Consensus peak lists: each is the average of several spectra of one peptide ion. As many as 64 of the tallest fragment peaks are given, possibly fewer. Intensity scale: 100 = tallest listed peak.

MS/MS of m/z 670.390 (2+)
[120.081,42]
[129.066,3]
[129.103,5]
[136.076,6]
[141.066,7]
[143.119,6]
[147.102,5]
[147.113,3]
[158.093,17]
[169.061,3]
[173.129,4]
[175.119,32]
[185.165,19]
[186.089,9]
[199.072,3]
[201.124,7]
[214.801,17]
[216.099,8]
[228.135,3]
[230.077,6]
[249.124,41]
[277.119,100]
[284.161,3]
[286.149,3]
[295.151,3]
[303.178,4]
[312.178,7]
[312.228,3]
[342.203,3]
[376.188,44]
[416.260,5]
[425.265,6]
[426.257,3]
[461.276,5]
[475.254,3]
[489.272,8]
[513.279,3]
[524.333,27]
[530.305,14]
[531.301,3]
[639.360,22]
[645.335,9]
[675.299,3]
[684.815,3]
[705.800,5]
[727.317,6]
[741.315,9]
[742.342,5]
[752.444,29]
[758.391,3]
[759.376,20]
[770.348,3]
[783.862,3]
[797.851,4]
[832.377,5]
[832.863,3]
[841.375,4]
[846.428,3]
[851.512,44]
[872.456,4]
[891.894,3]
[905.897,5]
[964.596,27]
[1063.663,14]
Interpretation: FEVIVLDVLHR
Assignment confidence: almost certain, 99%
Chemical formula: C63H102N16O16; Share of listed intensity explained: 66%; Backbone bonds with an ion: 9 of 10; Protein match: Type IV methyl-directed restriction enzyme EcoKMrr (mrr, P24202); Residues: 171-181; Stretches of unproven order: F1-E2
Peak identities:
[120.081,42] imm. F
[129.066,3] ?
[129.103,5] ?
[136.076,6] ?
[141.066,7] ?
[143.119,6] ?
[147.102,5] ?
[147.113,3] ?
[158.093,17] y1-NH3
[169.061,3] ?
[173.129,4] ?
[175.119,32] y1
[185.165,19] ?
[186.089,9] ?
[199.072,3] ?
[201.124,7] ?
[214.801,17] ?
[216.099,8] ?
[228.135,3] ?
[230.077,6] ?
[249.124,41] a2
[277.119,100] b2
[284.161,3] ?
[286.149,3] ?
[295.151,3] y2-NH3
[303.178,4] ?
[312.178,7] y2
[312.228,3] internal VIV
[342.203,3] internal EVI
[376.188,44] b3
[416.260,5] ?
[425.265,6] y3
[426.257,3] y7++
[461.276,5] a4
[475.254,3] ?
[489.272,8] b4
[513.279,3] ?
[524.333,27] y4
[530.305,14] ?
[531.301,3] ?
[639.360,22] y5
[645.335,9] ?
[675.299,3] ?
[684.815,3] ?
[705.800,5] ?
[727.317,6] ?
[741.315,9] ?
[742.342,5] ?
[752.444,29] y6
[758.391,3] ?
[759.376,20] ?
[770.348,3] ?
[783.862,3] ?
[797.851,4] ?
[832.377,5] ?
[832.863,3] ?
[841.375,4] ?
[846.428,3] ?
[851.512,44] y7
[872.456,4] ?
[891.894,3] ?
[905.897,5] ?
[964.596,27] y8
[1063.663,14] y9

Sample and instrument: Organism(s): Escherichia coli. Fragmentation was carried out by HCD.